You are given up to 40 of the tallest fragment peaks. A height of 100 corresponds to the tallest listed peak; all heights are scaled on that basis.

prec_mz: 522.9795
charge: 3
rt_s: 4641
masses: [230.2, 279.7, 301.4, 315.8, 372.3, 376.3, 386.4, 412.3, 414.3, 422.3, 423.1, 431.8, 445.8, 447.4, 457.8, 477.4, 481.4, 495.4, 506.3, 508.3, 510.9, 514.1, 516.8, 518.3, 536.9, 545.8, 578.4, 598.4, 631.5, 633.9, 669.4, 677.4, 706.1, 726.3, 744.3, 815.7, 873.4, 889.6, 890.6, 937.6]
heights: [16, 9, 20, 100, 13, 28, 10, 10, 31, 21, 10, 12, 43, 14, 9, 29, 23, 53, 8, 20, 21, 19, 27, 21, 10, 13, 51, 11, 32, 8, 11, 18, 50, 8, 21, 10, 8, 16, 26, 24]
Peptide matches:
1. [+229.1629]-REDLFVTTK[+229.1629] (firm, 99%)
Elemental formula: C65[13C]8H121N15[15N]2O20; Precursor error: -1.0 ppm; Share of listed intensity explained: 48%; Bonds covered: 6 of 8; Protein match: Aldose reductase B (PAPYR_4129, A0ABQ8UNY3); Protein's organism: Paratrimastix pyriformis; Neutral mass: 1565.917 Da; Order taken from the database: R1-D3
Assigned peaks: 376.3 = y1, 477.4 = y2, 578.4 = y3, 677.4 = y4, 937.6 = y6, 315.8 = b3²⁺, 372.3 = b4²⁺, 890.6 = b5, 445.8 = b5²⁺, 495.4 = b6²⁺, 545.8 = b7²⁺, 726.3 = b4-NH3, 873.4 = b5-NH3, 536.9 = b7-H2O²⁺

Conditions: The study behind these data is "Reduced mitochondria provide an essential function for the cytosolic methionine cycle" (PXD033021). The sample originates from Paratrimastix pyriformis. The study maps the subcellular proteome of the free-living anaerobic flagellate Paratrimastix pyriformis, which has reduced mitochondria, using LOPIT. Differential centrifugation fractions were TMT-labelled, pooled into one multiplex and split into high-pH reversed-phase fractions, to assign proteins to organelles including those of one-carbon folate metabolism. The sample: material: cells; tmt channels: differential centrifugation subcellular fractions (LOPIT). Protein digestion was performed with trypsin. Instrument: Orbitrap Fusion (fragmentation by CID). Fragment masses are of low resolution, good to about 0.5 m/z.